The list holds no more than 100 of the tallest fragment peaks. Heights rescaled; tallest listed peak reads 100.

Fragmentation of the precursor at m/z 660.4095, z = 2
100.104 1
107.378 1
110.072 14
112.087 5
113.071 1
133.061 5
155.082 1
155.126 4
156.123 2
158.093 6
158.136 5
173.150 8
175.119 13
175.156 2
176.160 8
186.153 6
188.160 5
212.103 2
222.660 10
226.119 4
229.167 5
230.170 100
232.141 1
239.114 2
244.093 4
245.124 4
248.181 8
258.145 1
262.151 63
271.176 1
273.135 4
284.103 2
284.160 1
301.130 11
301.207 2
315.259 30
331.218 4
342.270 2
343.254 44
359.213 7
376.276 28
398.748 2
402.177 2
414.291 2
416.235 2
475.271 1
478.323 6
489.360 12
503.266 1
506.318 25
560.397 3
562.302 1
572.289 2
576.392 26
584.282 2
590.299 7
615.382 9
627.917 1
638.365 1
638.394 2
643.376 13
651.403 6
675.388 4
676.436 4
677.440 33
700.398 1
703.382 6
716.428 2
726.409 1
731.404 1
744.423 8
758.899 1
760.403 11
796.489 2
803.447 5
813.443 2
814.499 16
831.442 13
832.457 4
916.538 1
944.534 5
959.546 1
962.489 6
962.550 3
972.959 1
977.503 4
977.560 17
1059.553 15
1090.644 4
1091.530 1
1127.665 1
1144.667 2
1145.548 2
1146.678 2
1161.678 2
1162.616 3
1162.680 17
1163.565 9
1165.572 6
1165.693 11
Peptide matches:
* (tmt)-IYHTSIK(tmt) [99%]
Chemical formula: C56[13C]8H104N12[15N]2O15; Calculated mass: 1318.8015 Da; Species: Mus musculus; Residues whose order the peaks leave open: none
Peak labels:
| m/z | ion |
|---|---|
| 110.072 | Imm-H |
| 230.170 | cleaved tag |
| 239.114 | HT internal |
| 273.135 | YH-CO internal |
| 301.130 | YH internal |
| 315.259 | a1 |
| 343.254 | b1 |
| 376.276 | y1 |
| 398.748 | y5-H2O^2 |
| 402.177 | YHT internal |
| 416.235 | b5^2 |
| 478.323 | a2 |
| 489.360 | y2 |
| 506.318 | b2 |
| 576.392 | y3 |
| 615.382 | a3 |
| 643.376 | b3 |
| 651.403 | parent-H2O^2 |
| 677.440 | y4 |
| 716.428 | a4 |
| 726.409 | b4-H2O |
| 744.423 | b4 |
| 796.489 | y5-H2O |
| 813.443 | b5-H2O |
| 814.499 | y5 |
| 944.534 | b6 |
| 959.546 | y6-H2O |
| 977.560 | y6 |

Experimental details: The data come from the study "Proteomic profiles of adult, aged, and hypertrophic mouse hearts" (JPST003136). The sample was sourced from Mus musculus. Conditions of this sample: strain: C57BL/6J; material: heart left ventricle. The protein sample was treated with trypsin for digestion. Acquisition: HCD on Q Exactive.